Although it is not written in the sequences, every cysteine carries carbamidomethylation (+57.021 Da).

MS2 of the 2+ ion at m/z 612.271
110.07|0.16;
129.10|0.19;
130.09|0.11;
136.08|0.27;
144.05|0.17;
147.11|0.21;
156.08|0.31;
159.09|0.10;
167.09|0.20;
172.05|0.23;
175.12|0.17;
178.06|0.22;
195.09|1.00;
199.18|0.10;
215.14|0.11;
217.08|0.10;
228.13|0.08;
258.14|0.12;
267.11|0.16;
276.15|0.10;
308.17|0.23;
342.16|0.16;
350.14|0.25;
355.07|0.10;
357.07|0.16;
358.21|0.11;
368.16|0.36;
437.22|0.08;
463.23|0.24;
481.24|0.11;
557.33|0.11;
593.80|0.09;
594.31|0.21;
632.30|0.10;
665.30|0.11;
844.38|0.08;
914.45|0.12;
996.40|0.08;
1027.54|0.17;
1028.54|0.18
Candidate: INEDW(+31.99)LCNK (unlikely, 25%)
Observed mass: 1222.527 Da
Fragment annotation: y1-18 (129.10), y1-17 (130.09), y1 (147.11), W immonium (159.09), b2 (228.13), y5-17(2+) (368.16), y7 (996.40)

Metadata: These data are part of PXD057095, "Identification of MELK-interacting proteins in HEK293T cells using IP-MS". Material from Homo sapiens was analysed. The proteins were cleaved with trypsin. Precursors were fragmented using HCD; instrument: Q Exactive HF.